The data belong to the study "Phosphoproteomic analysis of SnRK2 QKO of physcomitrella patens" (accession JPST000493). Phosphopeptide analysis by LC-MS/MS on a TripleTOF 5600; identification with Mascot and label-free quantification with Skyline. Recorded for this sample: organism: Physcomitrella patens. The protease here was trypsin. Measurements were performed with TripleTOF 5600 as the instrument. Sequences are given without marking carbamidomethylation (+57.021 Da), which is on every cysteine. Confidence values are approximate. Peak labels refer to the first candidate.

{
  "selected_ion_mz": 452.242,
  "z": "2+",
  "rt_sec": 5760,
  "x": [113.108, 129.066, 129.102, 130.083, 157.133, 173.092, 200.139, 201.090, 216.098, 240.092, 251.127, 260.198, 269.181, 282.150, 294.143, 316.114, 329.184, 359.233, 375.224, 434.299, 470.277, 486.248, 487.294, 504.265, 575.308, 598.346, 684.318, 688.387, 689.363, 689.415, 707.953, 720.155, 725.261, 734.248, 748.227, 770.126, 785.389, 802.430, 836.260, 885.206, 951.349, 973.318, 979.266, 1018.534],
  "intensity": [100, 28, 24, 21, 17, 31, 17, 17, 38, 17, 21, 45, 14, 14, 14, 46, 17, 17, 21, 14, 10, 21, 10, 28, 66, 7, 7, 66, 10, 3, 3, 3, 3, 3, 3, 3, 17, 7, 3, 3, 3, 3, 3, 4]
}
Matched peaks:
260.198 → y2
375.224 → y3
504.265 → y4
575.308 → y5
688.387 → y6
802.430 → y7
216.098 → b2
329.184 → b3
129.102 → y1-H2O
316.114 → internal AED
ID: TNLAEDLK
How sure: firm, 99%
Matched intensity: 43%
Measured neutral mass: 902.469 Da
Stretches of unproven order: L7-K8